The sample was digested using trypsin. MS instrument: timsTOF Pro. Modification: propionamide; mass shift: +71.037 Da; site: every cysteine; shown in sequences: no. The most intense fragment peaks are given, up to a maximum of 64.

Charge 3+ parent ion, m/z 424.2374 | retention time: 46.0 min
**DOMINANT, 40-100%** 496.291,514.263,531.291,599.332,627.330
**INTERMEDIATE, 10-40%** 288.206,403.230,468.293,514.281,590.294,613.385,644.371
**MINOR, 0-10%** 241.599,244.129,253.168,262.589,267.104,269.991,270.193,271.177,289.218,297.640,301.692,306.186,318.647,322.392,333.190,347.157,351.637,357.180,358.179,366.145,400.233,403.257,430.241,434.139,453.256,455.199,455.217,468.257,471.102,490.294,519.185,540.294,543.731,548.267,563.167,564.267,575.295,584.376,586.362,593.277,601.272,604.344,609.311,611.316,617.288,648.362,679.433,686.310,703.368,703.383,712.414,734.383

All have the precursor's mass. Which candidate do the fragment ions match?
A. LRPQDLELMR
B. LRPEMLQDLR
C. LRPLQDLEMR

Candidate B. Counting the matched b and y ions gives 1 for A, 7 for B and 1 for C.

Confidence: 0.99
Annotated peaks: 627.33: b5+, 496.29: b4+, 531.29: y4+, 599.33: a5+, 514.26: y4-NH3+, 403.23: y3+, 468.29: a4+, 288.21: y2+, 644.37: y5+, 271.18: y2-NH3+, 253.17: b2-NH3+, 609.31: b5-H2O+, 270.19: b2+, 357.18: internal LQD